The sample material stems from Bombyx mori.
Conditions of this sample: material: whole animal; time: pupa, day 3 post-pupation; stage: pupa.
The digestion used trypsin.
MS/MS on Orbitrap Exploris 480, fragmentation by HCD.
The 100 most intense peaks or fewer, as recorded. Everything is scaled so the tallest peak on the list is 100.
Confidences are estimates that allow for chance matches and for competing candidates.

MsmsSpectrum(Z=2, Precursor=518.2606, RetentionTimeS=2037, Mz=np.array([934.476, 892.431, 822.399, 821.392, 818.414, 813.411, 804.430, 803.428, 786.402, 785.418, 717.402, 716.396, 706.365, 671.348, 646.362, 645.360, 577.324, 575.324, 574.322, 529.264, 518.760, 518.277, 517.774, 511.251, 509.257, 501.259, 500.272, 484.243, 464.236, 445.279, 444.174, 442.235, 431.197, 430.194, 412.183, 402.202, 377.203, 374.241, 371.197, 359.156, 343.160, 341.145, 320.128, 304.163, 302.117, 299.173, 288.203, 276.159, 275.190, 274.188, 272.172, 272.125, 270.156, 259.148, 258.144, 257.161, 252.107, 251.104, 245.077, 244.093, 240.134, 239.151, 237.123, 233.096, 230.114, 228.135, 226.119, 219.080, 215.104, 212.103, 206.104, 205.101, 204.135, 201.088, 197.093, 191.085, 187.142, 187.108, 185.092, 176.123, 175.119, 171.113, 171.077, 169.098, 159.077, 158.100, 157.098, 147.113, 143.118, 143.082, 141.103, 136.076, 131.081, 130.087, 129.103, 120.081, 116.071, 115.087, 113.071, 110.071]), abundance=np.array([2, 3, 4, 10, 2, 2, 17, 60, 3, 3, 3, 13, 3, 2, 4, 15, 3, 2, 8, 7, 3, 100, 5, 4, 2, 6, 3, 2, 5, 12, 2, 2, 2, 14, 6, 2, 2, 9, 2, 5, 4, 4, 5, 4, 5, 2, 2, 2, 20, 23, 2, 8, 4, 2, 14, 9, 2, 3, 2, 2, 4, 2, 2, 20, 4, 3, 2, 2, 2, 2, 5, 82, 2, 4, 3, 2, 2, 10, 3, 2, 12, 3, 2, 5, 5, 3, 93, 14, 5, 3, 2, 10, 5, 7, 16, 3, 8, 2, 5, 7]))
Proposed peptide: TMSAAEAVQK [almost certain, 99%]
Mods: none
Error: +0.0 ppm
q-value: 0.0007
Protein match: Aldehyde dehydrogenase domain-containing protein (692988, A0A8R2M378)
Location: 64-73
Species: Bombyx mori
Neutral mass: 1034.507 Da
Ions assigned:
mz,ion
205.101,a_2
803.428,y_8
233.096,b_2
804.430,y_8 iso1
129.103,y_1-18
645.360,y_6
258.144,y_2-17
147.113,y_1
716.396,y_7
445.279,y_4
374.241,y_3
257.161,y_2-18
574.322,y_5
272.125,internal AAE
130.087,y_1-17
159.077,internal SA
131.081,internal SA-28
206.104,a_2 iso1
320.128,b_3
302.117,b_3-18
359.156,internal SAAE
143.118,internal AV-28
646.362,y_6 iso1
201.088,internal AE
343.160,internal AAEA
230.114,internal SAA
228.135,internal VQ
785.418,y_8-18
786.402,y_8-17
717.402,y_7 iso1
143.082,internal AA
171.113,internal AV
219.080,internal MS
191.085,internal MS-28
212.103,internal SAA-18
934.476,y_9
115.087,internal AA-28
509.257,precursor-18^2+
299.173,internal AVQ
259.148,y_2-17 iso1
575.324,y_5 iso1